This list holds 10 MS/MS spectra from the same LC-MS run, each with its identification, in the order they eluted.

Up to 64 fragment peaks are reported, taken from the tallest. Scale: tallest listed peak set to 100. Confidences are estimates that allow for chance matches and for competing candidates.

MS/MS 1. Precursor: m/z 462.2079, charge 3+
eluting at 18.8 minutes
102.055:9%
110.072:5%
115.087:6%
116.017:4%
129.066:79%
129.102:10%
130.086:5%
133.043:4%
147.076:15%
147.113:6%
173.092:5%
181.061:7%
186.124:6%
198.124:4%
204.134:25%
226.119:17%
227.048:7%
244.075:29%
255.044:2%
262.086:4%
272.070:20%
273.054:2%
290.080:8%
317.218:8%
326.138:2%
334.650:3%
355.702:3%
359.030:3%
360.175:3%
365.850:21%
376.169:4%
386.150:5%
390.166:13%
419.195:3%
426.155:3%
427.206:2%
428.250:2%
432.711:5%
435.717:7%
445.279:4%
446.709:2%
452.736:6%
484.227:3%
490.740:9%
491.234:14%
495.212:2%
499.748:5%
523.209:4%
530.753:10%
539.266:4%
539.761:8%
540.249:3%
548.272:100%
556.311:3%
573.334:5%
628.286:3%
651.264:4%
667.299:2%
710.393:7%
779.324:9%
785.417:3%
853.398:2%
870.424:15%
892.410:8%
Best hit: EC(cam)PQC(cam)HQQIGK
Probability correct: 99%
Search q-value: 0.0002
Residues the ladder does not order: none
Interpreted peaks: 102.055 -> a1, 110.072 -> immonium H, 129.102 -> y1-H2O, 130.086 -> y1-NH3, 133.043 -> immonium C(cam), 147.113 -> y1, 186.124 -> y2-H2O, 198.124 -> int. PQ-CO, 204.134 -> y2, 226.119 -> int. PQ, 262.086 -> a2, 272.070 -> b2-H2O, 290.080 -> b2, 317.218 -> y3, 355.702 -> y6++, 365.850 -> y9+++, 386.150 -> int. C(cam)PQ, 419.195 -> y10+++, 426.155 -> int. QC(cam)H, 427.206 -> y7-NH3++, 428.250 -> y4-NH3, 435.717 -> y7++, 445.279 -> y4, 491.234 -> y8-NH3++, 499.748 -> y8++, 523.209 -> int. PQC(cam)H, 539.761 -> y9-NH3++, 548.272 -> y9++, 556.311 -> y5-NH3, 573.334 -> y5, 628.286 -> y10++, 651.264 -> int. PQC(cam)HQ, 710.393 -> y6, 779.324 -> int. PQC(cam)HQQ, 853.398 -> y7-NH3, 870.424 -> y7

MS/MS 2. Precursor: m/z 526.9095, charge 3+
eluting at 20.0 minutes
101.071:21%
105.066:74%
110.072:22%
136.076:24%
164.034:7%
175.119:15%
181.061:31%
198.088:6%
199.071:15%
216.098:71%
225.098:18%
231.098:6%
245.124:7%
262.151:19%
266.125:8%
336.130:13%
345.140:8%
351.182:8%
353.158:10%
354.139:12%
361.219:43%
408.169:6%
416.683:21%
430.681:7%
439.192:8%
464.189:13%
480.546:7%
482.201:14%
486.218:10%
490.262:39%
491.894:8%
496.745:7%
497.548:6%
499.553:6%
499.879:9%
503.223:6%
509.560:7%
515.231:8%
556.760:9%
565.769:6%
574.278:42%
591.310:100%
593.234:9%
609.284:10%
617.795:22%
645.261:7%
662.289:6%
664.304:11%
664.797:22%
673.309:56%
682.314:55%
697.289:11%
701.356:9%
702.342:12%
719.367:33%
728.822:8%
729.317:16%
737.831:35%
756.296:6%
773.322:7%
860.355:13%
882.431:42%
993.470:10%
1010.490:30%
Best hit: SQESHQYQTEVSR
Probability correct: 99%
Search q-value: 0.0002
Residues the ladder does not order: S1-Q2
Interpreted peaks: 101.071 -> immonium Q, 110.072 -> immonium H, 136.076 -> immonium Y, 175.119 -> y1, 198.088 -> b2-H2O, 199.071 -> b2-NH3, 216.098 -> b2, 225.098 -> int. SH, 231.098 -> int. TE, 245.124 -> y2-NH3, 262.151 -> y2, 266.125 -> int. HQ, 336.130 -> int. ESH-H2O, 345.140 -> b3, 351.182 -> y6-H2O++, 353.158 -> int. SHQ, 354.139 -> int. ESH, 361.219 -> y3, 430.681 -> b7++, 482.201 -> int. QESH, 490.262 -> y4, 496.745 -> y8-H2O++, 565.769 -> y9-NH3++, 574.278 -> y9++, 591.310 -> y5, 609.284 -> y10-NH3++, 617.795 -> y10++, 673.309 -> y11-H2O++, 682.314 -> y11++, 697.289 -> b6, 701.356 -> y6-H2O, 702.342 -> y6-NH3, 719.367 -> y6, 737.831 -> y12-NH3++, 860.355 -> b7, 882.431 -> y7, 993.470 -> y8-NH3, 1010.490 -> y8

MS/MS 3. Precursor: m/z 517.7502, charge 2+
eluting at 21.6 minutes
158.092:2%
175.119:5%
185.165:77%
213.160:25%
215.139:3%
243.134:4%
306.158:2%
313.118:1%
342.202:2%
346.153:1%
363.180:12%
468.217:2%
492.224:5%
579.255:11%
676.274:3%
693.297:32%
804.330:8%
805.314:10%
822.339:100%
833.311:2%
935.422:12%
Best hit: VIENSEGMR
Probability correct: 99%
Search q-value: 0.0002
Residues the ladder does not order: none
Interpreted peaks: 158.092 -> y1-NH3, 175.119 -> y1, 185.165 -> a2, 213.160 -> b2, 215.139 -> int. IE-CO, 243.134 -> int. IE, 306.158 -> y2, 342.202 -> b3, 346.153 -> y3-NH3, 363.180 -> y3, 468.217 -> y8++, 492.224 -> y4, 579.255 -> y5, 676.274 -> y6-NH3, 693.297 -> y6, 804.330 -> y7-H2O, 805.314 -> y7-NH3, 822.339 -> y7, 935.422 -> y8

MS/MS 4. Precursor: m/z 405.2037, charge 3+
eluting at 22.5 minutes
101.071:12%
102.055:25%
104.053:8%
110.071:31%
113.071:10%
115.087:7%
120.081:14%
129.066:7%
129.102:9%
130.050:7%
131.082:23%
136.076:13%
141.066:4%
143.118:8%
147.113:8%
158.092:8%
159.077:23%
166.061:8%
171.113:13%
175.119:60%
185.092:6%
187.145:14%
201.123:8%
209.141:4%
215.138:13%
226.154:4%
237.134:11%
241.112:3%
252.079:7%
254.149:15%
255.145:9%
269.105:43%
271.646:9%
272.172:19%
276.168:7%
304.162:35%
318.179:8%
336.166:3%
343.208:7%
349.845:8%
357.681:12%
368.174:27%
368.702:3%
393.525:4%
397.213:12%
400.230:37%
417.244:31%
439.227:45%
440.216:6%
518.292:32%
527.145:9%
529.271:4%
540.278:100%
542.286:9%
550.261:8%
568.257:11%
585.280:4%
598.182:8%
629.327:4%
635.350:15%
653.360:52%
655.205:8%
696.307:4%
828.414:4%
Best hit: MHVAEQTLER
Probability correct: 99%
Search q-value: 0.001
Residues the ladder does not order: M1-H2, A4-E5
Interpreted peaks: 101.071 -> immonium Q, 102.055 -> immonium E, 104.053 -> immonium M, 110.071 -> immonium H, 158.092 -> y1-NH3, 175.119 -> y1, 241.112 -> a2, 269.105 -> b2, 304.162 -> y2, 368.174 -> b3, 417.244 -> y3, 518.292 -> y4, 568.257 -> b5, 629.327 -> y5-NH3, 696.307 -> b6, 828.414 -> y7-H2O

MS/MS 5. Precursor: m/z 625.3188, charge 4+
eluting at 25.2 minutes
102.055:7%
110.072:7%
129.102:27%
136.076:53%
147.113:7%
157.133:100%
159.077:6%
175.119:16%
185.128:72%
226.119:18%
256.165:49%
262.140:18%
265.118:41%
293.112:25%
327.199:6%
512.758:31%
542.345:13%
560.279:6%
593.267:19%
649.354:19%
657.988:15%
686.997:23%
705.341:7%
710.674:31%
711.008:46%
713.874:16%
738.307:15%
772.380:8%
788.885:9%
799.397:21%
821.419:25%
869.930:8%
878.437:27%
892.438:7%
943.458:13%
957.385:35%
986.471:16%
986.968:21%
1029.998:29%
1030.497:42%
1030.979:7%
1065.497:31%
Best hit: ALAIASSENSQEAANRDLDKAPAR
Probability correct: 90%
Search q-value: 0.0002
Residues the ladder does not order: A1-L2, S7-E8, S10-Q11, A13-D19, K20-A23
Interpreted peaks: 102.055 -> immonium E, 157.133 -> a2, 159.077 -> int. AS, 175.119 -> y1, 185.128 -> b2, 256.165 -> b3, 542.345 -> y5, 649.354 -> y12++, 657.988 -> y18+++, 686.997 -> y19+++, 710.674 -> y20+++, 711.008 -> y20+++ M+1, 713.874 -> y13++, 821.419 -> y15++, 869.930 -> y16-NH3++, 878.437 -> y16++, 986.471 -> y18++, 986.968 -> y18++ M+1, 1029.998 -> y19++, 1030.497 -> y19++ M+1, 1065.497 -> y20++

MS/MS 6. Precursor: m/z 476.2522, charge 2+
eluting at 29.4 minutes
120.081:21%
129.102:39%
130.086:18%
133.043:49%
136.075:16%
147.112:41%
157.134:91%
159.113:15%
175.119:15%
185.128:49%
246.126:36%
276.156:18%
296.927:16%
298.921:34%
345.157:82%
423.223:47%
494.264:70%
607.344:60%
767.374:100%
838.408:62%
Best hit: LAC(cam)IAFEK
Probability correct: 99%
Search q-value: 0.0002
Residues the ladder does not order: none
Interpreted peaks: 120.081 -> immonium F, 129.102 -> y1-H2O, 130.086 -> y1-NH3, 133.043 -> immonium C(cam), 147.112 -> y1, 157.134 -> a2, 185.128 -> b2, 276.156 -> y2, 345.157 -> b3, 423.223 -> y3, 494.264 -> y4, 607.344 -> y5, 767.374 -> y6, 838.408 -> y7

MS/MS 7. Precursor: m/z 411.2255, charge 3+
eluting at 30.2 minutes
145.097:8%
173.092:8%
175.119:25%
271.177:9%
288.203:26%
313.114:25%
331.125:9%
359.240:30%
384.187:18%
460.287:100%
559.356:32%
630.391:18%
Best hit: ESNVATAVTALR
Probability correct: 99%
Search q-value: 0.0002
Residues the ladder does not order: E1-N3, V4-T6
Interpreted peaks: 145.097 -> int. AT-CO, 173.092 -> int. AT, 175.119 -> y1, 271.177 -> y2-NH3, 288.203 -> y2, 313.114 -> b3-H2O, 331.125 -> b3, 359.240 -> y3, 460.287 -> y4, 559.356 -> y5, 630.391 -> y6

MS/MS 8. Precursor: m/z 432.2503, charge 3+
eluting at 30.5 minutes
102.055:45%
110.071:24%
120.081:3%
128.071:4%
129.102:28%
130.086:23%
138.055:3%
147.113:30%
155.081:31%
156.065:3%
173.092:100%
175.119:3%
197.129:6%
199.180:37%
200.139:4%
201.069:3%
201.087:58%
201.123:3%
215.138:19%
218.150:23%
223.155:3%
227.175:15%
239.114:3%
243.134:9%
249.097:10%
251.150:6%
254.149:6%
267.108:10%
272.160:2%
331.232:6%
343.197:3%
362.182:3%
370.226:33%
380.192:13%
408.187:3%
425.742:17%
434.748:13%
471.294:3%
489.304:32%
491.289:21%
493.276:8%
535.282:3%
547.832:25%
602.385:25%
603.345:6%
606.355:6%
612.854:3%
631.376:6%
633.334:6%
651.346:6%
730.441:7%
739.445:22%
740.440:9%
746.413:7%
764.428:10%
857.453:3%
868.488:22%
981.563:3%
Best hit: AELLEHLGTIAK
Probability correct: 99%
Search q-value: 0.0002
Residues the ladder does not order: A1-E2, G8-T9
Interpreted peaks: 102.055 -> immonium E, 110.071 -> immonium H, 129.102 -> y1-H2O, 130.086 -> y1-NH3, 147.113 -> y1, 173.092 -> a2, 197.129 -> int. TI-H2O, 199.180 -> int. LL-CO, 200.139 -> y2-H2O, 201.087 -> b2, 201.123 -> y2-NH3, 215.138 -> int. TI, 218.150 -> y2, 223.155 -> int. HL-CO, 227.175 -> int. LL, 239.114 -> int. EH-CO, 243.134 -> int. EL, 249.097 -> int. EH-H2O, 251.150 -> int. HL, 254.149 -> int. LGT-H2O, 267.108 -> int. EH, 272.160 -> int. LGT, 331.232 -> y3, 343.197 -> int. GTIA, 362.182 -> int. LEH-H2O, 370.226 -> y7++, 380.192 -> int. LEH, 425.742 -> y8-H2O++, 434.748 -> y8++, 471.294 -> y5-H2O, 489.304 -> y5, 491.289 -> y9++, 493.276 -> int. LLEH, 547.832 -> y10++, 602.385 -> y6, 603.345 -> y11-H2O++, 739.445 -> y7, 868.488 -> y8, 981.563 -> y9

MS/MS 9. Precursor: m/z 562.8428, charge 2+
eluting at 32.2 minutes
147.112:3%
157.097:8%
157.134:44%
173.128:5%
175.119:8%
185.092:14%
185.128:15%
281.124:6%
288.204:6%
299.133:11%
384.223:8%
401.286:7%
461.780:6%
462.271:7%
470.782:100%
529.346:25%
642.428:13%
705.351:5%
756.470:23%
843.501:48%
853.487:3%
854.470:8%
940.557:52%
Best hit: ALPSNIQIIR
Probability correct: 99%
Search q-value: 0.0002
Residues the ladder does not order: A1-L2
Interpreted peaks: 157.097 -> int. PS-CO, 157.134 -> a2, 175.119 -> y1, 185.092 -> int. PS, 185.128 -> b2, 281.124 -> int. PSN-H2O, 288.204 -> y2, 299.133 -> int. PSN, 401.286 -> y3, 461.780 -> y8-H2O++, 462.271 -> y8-NH3++, 470.782 -> y8++, 529.346 -> y4, 642.428 -> y5, 756.470 -> y6, 843.501 -> y7, 940.557 -> y8

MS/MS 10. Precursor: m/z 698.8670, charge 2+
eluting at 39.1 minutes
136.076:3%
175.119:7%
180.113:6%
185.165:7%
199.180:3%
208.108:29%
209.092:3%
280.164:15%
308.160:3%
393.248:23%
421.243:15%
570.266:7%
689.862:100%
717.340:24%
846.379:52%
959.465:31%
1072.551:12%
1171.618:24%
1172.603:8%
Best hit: QPVLIEFMTYR
Probability correct: 99%
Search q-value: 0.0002
Residues the ladder does not order: Q1-P2, M8-Y10
Interpreted peaks: 136.076 -> immonium Y, 175.119 -> y1, 208.108 -> b2-H2O, 209.092 -> b2-NH3, 308.160 -> b3-NH3, 421.243 -> b4-NH3, 570.266 -> y4, 689.862 -> parent-H2O++, 717.340 -> y5, 846.379 -> y6, 959.465 -> y7, 1072.551 -> y8, 1171.618 -> y9

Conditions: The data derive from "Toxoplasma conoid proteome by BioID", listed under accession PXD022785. The origin of the sample is Toxoplasma gondii RH. The proteins underwent trypsin digestion. Spectrometer: Q Exactive.